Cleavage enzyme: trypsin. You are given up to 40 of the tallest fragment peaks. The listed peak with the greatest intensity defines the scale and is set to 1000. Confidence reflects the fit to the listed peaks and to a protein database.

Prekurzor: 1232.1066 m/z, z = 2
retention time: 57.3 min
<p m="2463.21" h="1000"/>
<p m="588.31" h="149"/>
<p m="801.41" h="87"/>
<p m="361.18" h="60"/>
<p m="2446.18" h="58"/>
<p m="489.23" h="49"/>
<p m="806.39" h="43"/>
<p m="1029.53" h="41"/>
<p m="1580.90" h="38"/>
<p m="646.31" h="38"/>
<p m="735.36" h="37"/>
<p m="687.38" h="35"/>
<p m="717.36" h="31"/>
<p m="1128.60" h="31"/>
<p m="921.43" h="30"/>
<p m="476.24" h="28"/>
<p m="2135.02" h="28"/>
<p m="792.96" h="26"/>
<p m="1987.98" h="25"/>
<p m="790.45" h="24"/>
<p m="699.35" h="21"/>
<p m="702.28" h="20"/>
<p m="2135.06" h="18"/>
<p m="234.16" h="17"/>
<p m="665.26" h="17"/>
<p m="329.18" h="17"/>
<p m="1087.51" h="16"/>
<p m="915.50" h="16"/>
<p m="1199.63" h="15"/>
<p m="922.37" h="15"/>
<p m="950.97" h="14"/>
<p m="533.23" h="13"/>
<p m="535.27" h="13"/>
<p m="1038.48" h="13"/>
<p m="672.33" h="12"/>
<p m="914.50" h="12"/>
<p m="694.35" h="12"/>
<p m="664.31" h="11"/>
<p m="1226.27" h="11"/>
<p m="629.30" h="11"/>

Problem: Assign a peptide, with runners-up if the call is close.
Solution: SQIFSTAADNQTAVDINVVQGER
How sure: secure

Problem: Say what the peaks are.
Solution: [(361.18, "y3"), (489.23, "y4"), (588.31, "y5"), (687.38, "y6"), (801.41, "y7"), (914.50, "y8"), (1029.53, "y9"), (1128.60, "y10"), (1199.63, "y11"), (950.97, "y18²⁺"), (1987.98, "y19"), (2135.02, "y20"), (329.18, "b3"), (476.24, "b4"), (664.31, "b6"), (735.36, "b7"), (806.39, "b8"), (921.43, "b9"), (646.31, "b6-H2O"), (717.36, "b7-H2O"), (2463.21, "precursor")]

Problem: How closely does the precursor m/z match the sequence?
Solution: The deviation from the calculated m/z of 1232.1091 is -2.1 ppm.

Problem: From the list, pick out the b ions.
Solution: b3, b4, b6, b7, b8 and b9.

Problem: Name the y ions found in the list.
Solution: y3, y4, y5, y6, y7, y8, y9, y10, y11, y18, y19 and y20.